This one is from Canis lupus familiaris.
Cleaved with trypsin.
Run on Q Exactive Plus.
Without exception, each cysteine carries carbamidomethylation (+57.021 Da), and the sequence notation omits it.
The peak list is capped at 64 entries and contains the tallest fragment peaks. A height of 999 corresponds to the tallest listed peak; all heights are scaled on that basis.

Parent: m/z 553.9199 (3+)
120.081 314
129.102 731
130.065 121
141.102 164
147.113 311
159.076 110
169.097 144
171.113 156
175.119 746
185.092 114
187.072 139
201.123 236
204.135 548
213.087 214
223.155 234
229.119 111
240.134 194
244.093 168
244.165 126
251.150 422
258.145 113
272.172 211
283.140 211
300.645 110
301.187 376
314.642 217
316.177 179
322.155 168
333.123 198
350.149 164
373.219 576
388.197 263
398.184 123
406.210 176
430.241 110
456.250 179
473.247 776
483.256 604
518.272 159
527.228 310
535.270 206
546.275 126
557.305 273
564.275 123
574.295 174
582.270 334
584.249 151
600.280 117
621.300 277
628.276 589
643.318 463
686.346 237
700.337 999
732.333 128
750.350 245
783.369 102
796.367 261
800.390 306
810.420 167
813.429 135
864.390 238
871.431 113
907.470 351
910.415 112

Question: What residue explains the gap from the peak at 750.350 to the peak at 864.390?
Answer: Observed 114.040, residue mass 114.043, matched to asparagine (N).

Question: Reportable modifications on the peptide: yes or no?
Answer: Yes, it is modified: oxidation on M3 and oxidation on M10.

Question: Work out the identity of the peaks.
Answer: {"175.119": "y1", "223.155": "a2", "251.150": "b2", "283.140": "internal PAN", "314.642": "b5++", "373.219": "y3", "398.184": "b3", "527.228": "b4", "557.305": "y5-CH4SO", "564.275": "b5-CH4SO", "600.280": "a5", "621.300": "y5", "628.276": "b5", "686.346": "y6-CH4SO", "732.333": "y6-H2O", "750.350": "y6", "796.367": "b7", "800.390": "y7-CH4SO", "864.390": "y7", "871.431": "y8-CH4SO", "910.415": "b8"}

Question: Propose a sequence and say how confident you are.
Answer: {"HLM(ox)ETPANEM(ox)TPTR": "confident"}

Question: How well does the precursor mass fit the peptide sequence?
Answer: By calculation the m/z is 553.9204, which means an error of -0.8 ppm.

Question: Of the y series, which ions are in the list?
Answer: y1, y3, y5, y6 and y7.

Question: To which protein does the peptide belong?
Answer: Cytosol aminopeptidase (LAP3, A0A8C0M6L4), residues 201 to 214.